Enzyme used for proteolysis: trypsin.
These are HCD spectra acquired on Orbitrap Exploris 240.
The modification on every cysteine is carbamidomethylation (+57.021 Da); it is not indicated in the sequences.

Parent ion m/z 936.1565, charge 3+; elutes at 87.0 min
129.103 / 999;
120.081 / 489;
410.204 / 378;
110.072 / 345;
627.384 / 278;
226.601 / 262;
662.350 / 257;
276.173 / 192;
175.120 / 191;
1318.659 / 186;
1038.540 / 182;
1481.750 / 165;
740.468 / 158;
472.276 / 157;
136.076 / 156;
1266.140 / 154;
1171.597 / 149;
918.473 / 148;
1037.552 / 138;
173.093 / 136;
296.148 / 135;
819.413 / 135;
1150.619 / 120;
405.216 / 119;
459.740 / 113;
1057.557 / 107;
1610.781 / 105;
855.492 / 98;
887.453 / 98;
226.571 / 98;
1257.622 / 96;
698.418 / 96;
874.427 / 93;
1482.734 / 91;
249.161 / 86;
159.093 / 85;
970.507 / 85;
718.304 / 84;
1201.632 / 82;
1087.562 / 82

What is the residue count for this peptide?
The peptide is 23 residues long.

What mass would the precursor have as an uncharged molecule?
(m/z − 1.00728) × 3 = 2805.448 Da.

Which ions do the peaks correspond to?
y1	175.120
y5	627.384
y6	740.468
y7	855.492
y8	970.507
y9	1057.557
y10	1171.597
y11	1318.659
y12	1481.750
y13	1610.781
y14 2+	874.427
y18 2+	1087.562
y20 2+	1201.632
y21 2+	1266.140
b2	276.173
b3	405.216
y21-NH3 2+	1257.622
immonium H	110.072
immonium F	120.081
immonium Y	136.076

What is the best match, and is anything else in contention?
1) FKEDIVTIIHEYFNSDDIPELIR (prob. 99%)